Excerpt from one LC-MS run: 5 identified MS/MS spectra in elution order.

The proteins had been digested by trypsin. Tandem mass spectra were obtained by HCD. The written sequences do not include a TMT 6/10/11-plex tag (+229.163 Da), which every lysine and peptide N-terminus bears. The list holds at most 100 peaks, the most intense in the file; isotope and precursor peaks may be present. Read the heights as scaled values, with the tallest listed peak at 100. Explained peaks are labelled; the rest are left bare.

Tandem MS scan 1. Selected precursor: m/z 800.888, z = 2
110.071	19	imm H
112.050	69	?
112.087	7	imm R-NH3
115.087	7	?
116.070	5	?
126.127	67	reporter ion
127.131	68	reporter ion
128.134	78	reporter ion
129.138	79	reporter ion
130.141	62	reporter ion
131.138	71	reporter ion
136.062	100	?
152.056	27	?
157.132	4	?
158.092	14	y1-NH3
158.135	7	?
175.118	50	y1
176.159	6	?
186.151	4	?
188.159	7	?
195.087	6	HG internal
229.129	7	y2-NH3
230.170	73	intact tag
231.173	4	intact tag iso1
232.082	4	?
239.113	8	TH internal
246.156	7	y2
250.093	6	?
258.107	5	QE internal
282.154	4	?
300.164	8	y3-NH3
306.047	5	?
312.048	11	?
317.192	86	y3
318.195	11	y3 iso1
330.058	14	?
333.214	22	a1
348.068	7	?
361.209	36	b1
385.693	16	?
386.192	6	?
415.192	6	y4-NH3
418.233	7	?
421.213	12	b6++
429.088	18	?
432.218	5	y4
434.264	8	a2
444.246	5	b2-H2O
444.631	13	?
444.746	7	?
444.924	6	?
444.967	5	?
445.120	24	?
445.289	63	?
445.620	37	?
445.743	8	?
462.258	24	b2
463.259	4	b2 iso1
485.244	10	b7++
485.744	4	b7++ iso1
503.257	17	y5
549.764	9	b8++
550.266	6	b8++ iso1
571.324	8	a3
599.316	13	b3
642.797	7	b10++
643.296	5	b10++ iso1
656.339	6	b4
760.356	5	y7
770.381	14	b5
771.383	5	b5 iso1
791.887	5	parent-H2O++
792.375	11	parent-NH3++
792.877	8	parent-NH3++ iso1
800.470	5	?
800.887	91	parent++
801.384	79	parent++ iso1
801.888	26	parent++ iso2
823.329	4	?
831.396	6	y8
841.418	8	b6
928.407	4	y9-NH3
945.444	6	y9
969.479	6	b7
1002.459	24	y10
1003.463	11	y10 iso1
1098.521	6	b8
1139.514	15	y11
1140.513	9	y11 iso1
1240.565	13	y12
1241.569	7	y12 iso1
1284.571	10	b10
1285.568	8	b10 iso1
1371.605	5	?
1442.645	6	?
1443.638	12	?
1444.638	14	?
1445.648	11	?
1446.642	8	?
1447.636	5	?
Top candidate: MTHGNAQEADAAR (probable, 90%)
Intensity explained: 70%

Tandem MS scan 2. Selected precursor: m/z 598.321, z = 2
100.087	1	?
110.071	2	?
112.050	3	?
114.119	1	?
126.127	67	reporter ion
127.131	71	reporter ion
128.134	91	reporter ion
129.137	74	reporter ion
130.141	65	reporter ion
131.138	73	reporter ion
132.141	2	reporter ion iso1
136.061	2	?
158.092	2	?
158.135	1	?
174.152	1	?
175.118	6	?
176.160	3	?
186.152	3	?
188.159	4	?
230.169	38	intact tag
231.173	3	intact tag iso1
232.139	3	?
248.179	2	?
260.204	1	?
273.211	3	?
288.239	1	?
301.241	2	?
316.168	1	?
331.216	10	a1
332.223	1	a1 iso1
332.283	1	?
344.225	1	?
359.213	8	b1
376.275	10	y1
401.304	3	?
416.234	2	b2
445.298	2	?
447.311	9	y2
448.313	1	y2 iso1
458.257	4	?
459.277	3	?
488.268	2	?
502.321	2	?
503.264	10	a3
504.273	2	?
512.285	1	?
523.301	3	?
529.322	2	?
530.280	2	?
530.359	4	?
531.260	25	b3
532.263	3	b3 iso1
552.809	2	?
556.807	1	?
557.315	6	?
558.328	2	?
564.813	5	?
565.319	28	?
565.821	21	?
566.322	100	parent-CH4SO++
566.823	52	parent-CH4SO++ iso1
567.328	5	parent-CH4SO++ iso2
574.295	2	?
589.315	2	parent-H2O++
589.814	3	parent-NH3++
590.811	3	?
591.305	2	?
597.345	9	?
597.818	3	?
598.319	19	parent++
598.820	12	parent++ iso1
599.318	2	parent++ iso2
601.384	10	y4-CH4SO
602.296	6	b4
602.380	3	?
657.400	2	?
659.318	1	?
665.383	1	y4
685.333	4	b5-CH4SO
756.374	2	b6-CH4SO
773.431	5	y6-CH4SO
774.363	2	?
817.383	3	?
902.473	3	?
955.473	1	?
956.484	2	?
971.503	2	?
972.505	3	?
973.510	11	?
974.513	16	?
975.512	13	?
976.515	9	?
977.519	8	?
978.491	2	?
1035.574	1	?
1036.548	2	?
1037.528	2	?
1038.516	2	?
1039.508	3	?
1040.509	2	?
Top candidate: EGDAM(+15.99)AK (probable, 90%)
Intensity explained: 76%

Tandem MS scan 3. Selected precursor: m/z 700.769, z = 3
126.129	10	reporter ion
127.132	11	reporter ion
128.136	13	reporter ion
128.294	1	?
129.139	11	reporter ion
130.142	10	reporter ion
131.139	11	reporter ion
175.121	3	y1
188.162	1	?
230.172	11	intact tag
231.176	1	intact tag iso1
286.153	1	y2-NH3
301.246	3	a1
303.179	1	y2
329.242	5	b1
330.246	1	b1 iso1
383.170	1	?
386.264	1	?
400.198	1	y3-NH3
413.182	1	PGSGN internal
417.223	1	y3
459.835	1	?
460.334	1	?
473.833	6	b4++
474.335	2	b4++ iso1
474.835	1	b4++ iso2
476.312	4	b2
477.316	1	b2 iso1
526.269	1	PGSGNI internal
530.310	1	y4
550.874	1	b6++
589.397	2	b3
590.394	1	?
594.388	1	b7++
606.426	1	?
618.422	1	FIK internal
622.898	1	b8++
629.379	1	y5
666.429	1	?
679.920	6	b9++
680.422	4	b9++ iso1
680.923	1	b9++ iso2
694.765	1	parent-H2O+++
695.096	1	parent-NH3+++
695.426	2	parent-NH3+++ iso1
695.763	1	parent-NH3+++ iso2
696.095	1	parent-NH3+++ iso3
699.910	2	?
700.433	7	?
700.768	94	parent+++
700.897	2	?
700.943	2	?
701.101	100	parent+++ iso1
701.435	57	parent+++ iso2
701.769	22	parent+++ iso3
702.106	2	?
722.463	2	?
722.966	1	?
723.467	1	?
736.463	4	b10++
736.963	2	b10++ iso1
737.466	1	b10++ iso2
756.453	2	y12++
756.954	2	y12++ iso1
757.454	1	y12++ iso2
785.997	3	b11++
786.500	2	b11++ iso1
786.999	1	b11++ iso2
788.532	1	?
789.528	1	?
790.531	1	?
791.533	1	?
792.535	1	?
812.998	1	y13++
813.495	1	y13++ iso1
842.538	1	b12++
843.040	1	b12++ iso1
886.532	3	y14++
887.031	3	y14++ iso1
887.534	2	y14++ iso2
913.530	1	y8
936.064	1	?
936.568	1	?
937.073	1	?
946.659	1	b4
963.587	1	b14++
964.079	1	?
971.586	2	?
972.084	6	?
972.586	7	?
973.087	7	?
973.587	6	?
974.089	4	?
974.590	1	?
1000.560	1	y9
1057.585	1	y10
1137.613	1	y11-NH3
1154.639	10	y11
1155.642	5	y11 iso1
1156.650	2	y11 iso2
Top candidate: VFIKPGSGNIVINQR (confident, 99%)
Intensity explained: 87%

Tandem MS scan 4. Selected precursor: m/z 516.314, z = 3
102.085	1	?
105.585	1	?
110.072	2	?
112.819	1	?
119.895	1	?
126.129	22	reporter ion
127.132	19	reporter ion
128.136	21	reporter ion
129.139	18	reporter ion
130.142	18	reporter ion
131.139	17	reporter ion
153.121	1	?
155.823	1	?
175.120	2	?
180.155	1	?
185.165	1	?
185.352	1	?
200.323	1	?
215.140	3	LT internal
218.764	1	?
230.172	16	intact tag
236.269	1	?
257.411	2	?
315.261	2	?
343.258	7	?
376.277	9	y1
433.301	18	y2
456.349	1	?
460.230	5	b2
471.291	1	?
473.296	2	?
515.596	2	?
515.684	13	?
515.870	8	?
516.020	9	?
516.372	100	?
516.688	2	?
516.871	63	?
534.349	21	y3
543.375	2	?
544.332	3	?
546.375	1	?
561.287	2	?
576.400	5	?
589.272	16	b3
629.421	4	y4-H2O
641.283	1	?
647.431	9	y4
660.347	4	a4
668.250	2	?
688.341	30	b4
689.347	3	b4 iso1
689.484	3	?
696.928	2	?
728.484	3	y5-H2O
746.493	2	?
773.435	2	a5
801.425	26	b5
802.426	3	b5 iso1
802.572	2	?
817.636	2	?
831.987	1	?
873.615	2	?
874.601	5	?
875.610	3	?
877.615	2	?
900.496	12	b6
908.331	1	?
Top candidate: DDEVIVLTGK (confident, 99%)
Intensity explained: 52%

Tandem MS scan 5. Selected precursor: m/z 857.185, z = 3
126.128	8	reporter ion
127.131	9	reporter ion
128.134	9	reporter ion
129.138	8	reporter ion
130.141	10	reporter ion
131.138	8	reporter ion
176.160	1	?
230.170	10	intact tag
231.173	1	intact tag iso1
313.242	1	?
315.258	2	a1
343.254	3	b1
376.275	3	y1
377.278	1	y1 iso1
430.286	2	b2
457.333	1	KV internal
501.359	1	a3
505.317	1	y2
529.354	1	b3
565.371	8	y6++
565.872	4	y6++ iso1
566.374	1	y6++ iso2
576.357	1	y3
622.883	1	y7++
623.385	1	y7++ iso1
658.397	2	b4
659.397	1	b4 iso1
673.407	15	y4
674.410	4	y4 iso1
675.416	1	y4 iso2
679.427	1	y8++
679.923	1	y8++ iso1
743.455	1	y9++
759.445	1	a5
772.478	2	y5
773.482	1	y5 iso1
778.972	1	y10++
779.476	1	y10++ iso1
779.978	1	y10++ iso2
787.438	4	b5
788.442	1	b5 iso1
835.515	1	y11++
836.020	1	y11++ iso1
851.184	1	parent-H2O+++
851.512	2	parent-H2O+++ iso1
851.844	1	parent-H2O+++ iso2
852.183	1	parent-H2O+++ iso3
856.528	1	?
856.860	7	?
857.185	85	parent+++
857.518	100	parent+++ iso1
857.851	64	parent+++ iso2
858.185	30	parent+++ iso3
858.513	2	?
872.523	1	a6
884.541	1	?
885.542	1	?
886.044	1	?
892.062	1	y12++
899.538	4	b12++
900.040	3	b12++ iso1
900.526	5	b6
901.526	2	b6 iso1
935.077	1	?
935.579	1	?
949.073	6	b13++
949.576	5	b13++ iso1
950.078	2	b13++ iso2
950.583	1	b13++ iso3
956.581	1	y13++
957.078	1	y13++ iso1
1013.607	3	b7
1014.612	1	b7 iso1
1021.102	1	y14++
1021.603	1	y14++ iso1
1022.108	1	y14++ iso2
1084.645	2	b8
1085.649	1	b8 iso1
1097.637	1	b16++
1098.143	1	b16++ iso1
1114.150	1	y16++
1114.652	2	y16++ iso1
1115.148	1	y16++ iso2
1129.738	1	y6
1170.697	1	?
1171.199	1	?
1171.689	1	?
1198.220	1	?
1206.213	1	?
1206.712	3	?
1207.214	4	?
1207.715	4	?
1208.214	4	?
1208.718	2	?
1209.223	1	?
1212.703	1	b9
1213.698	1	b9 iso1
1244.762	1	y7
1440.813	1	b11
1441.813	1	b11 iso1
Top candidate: LSVEELIAQLDKVPAEK (probable, 90%)
Intensity explained: 93%